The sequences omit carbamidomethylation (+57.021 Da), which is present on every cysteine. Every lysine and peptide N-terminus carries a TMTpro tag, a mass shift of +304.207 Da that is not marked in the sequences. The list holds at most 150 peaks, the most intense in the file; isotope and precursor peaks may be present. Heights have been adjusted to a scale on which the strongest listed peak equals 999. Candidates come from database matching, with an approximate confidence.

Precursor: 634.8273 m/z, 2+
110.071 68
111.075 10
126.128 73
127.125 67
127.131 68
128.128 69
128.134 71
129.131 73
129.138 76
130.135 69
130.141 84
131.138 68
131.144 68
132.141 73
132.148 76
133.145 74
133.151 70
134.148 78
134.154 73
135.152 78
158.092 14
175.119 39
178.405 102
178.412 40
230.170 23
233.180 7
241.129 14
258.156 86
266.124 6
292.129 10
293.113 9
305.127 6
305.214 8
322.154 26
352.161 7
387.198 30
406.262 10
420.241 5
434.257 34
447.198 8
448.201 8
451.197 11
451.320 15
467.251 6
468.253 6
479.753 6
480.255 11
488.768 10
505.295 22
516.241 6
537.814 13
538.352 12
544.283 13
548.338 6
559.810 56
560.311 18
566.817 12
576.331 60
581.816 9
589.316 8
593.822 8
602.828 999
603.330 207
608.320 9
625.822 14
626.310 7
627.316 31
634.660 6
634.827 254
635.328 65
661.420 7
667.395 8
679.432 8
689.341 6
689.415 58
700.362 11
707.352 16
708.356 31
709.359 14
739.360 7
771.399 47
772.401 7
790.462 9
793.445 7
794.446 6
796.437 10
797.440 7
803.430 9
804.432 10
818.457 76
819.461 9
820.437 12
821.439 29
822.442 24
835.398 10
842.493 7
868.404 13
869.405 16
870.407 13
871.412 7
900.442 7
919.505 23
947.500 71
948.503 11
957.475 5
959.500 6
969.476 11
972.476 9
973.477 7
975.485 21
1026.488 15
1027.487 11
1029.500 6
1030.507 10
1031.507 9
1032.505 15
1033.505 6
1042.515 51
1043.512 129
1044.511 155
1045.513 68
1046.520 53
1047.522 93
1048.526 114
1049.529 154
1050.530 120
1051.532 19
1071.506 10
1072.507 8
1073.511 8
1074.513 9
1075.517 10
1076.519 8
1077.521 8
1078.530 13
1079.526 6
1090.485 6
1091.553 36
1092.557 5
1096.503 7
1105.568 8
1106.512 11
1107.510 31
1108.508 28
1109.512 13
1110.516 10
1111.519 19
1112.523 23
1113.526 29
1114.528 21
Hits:
  EAALEEM[Oxidation]R (confidence 90%)
PTMs: oxidation on M7; Elemental formula: C46[13C]7H90N12[15N]2O19S; Precursor error: -0.2 ppm; Bond coverage: 7 of 7; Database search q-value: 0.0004; Protein: Ligand-dependent nuclear receptor-interacting factor 1 (LRIF1, Q5T3J3); Location: 756-763; Organism: Homo sapiens; Measured neutral mass: 1267.640 Da; Order taken from the database: none
Explained peaks: y1 175.12 | y2 322.15 | y3 451.20 | y7 835.40 | b1 434.26 | b2 505.30 | b3 576.33 | b4 689.42 | b5 818.46 | b6 947.50 | y1-NH3 158.09 | y2-CH4SO 258.16 | y2-NH3 305.13 | y3-CH4SO 387.20 | y4-CH4SO 516.24 | y6-CH4SO 700.36 | y7-CH4SO 771.40 | a1 406.26 | a3 548.34 | a4 661.42 | a5 790.46 | a6 919.51 | prec-CH4SO(2+) 602.83 | prec-H2O(2+) 625.82 | prec-NH3(2+) 626.31 | prec(2+) 634.83 | tag ion 305.21 | reporter ion 126.13 | reporter ion 127.13 | reporter ion 127.13 | reporter ion 128.13 | reporter ion 128.13 | reporter ion 129.13 | reporter ion 129.14 | reporter ion 130.14 | reporter ion 130.14 | reporter ion 131.14 | reporter ion 131.14 | reporter ion 132.14 | reporter ion 132.15 | reporter ion 133.15 | reporter ion 133.15 | reporter ion 134.15 | reporter ion 134.15 | reporter ion 135.15 | prec-CH4SO(2+) iso1 603.33 | prec(2+) iso1 635.33 | y7-CH4SO iso1 772.40 | b5 iso1 819.46 | b6 iso1 948.50

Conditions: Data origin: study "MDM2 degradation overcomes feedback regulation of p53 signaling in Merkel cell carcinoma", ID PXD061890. The sample was obtained from Homo sapiens. Digest: trypsin. For these measurements the instrument was Orbitrap Fusion Lumos and fragmentation was done by HCD.